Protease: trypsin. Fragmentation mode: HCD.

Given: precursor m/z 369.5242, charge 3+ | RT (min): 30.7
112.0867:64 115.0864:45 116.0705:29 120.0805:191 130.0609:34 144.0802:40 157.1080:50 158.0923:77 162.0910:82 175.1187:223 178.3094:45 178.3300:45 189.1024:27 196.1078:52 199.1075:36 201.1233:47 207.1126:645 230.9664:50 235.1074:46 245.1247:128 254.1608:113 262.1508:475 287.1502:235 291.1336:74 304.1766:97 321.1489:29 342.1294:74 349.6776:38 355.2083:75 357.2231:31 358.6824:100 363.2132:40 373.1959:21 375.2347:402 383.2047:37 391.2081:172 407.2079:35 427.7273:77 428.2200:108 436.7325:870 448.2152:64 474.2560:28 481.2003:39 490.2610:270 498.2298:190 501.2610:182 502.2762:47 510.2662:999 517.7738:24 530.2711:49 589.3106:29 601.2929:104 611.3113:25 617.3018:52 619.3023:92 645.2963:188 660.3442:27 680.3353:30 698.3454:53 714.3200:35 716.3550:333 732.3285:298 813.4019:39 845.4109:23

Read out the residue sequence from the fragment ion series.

Precursor m/z = 369.5242, charge = 3+, neutral mass = 1105.551 Da.

y series read C-terminus first; origin at water plus a proton (19.018):
y1 175.1187: +156.1009 = R
y2 262.1508: +87.0321 = S
y3 375.2347: +113.0839 = L/I
y4 490.2610: +115.0263 = D
y5 619.3023: +129.0413 = E
y6 716.3550: +97.0527 = P
Last y -> MH+ (whole peptide): 390.20 = unidentified residues

For the b series, read from the N-terminus and start from a proton (1.007):
b2 235.1074: +234.1001 = a gap that fits A + Y, or F + S, or H + P (order open)
b3 391.2081: +156.1007 = R
b5 617.3018: +226.0937 = a gap that fits E + P (order open)
b6 732.3285: +115.0267 = D
b7 845.4109: +113.0824 = L/I
Delta (MH+ - H2O - last b): 243.14 = a gap that fits D + K, or R + S (order open)

Result: [234.1001 Da]RPEDLSR, incomplete where a mass is shown. L = Leu or Ile.

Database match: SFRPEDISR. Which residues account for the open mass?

Gap 234.1001 -> SF (234.100)
Its calculated mass is 1105.552 Da, and the precursor gives 1105.551.

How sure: 0.99
Fragment matches: Imm-R-NH3 (112.0867), Imm-F (120.0805), y1-H2O (157.1080), y1-NH3 (158.0923), y1 (175.1187), b3^2 (196.1078), IS internal (201.1233), a2 (207.1126), b2 (235.1074), y2-NH3 (245.1247), RP internal (254.1608), y2 (262.1508), FR internal (304.1766), PED internal (342.1294), y6-H2O^2 (349.6776), y3-H2O (357.2231), y6^2 (358.6824), a3 (363.2132), b3-H2O (373.1959), y3 (375.2347), RPE internal (383.2047), b3 (391.2081), y7-H2O^2 (427.7273), y7-NH3^2 (428.2200), y7^2 (436.7325), y4 (490.2610), RPED internal (498.2298), y8-H2O^2 (501.2610), y8^2 (510.2662), FRPE internal (530.2711), a5 (589.3106), y5-H2O (601.2929), b5 (617.3018), y5 (619.3023), y6-H2O (698.3454), b6-H2O (714.3200), y6 (716.3550), b6 (732.3285), b7 (845.4109)